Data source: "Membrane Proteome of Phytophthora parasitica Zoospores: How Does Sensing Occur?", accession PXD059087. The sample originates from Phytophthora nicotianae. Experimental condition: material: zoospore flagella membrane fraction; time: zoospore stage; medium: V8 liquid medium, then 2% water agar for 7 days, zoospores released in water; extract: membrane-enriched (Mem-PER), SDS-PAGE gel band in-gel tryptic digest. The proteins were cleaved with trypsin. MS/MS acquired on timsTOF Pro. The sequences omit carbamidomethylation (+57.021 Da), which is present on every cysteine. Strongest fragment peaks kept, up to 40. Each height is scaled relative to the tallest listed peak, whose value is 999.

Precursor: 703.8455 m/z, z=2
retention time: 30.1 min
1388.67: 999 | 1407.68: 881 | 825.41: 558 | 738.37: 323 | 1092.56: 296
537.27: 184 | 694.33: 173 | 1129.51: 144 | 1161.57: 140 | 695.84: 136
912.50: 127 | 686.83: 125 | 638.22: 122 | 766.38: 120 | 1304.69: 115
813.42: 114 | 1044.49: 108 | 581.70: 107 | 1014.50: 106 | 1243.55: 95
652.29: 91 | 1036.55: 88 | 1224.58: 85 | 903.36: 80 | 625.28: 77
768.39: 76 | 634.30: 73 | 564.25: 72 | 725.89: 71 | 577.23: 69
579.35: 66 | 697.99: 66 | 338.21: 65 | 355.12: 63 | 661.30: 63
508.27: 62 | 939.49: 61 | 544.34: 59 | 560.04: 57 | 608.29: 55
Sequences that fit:
  QGEGPLSLEDFSK (90%)
Modifications: none
Molecular formula: C61H95N15O23
Theoretical neutral mass: 1405.6725 Da
Error: +2.8 ppm
Intensity explained: 24%
Cleavages seen: 4 of 12
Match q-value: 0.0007
Source protein: Fatty acid amide hydrolase (AM587_10014015, W2KXN0)
Protein positions: 113-125
Species: Phytophthora nicotianae
Precursor neutral mass: 1405.676 Da
Order not shown by the fragments: Q1-E3, G4-L6, E9-K13
Marked peaks: y5 (625.28), y6 (738.37), y7 (825.41), y10 (1092.56), b4-NH3 (355.12), b7-NH3 (652.29), b12-NH3 (1243.55)